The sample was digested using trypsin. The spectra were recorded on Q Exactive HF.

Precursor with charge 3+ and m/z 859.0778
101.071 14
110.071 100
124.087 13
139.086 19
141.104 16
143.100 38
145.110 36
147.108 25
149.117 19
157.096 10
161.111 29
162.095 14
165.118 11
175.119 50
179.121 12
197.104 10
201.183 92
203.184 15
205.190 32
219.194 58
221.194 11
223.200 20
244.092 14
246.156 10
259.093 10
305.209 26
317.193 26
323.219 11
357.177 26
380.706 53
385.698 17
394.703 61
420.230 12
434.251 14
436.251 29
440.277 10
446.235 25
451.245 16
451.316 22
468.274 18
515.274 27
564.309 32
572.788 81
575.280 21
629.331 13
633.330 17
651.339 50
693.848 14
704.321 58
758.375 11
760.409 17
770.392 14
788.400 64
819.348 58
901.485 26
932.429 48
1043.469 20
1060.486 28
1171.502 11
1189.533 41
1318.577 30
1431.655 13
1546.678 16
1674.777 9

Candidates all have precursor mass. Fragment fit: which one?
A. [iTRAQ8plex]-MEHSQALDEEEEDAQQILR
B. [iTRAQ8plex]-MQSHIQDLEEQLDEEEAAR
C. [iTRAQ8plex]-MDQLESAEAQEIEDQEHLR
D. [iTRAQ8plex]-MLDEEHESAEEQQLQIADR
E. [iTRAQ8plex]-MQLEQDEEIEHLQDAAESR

It's B: [iTRAQ8plex]-MQSHIQDLEEQLDEEEAAR.

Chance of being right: 99%
What each peak is:
101.07  imm Q
110.07  imm H
175.12  y1
244.09  QD internal
246.16  y2
259.09  EE internal
305.21  cleaved tag
317.19  y3
357.18  IQD internal
385.70  b4-H2O++
394.70  b4++
436.25  b1
446.24  y4
451.25  b5++
515.27  b6++
564.31  b2
572.79  b7++
575.28  y5
629.33  b8++
633.33  b3-H2O
651.34  b3
693.85  b9++
704.32  y6
758.38  b10++
760.41  a4
770.39  b4-H2O
788.40  b4
819.35  y7
901.49  b5
932.43  y8
1043.47  y9-NH3
1060.49  y9
1171.50  y10-H2O
1189.53  y10
1318.58  y11
1431.66  y12
1546.68  y13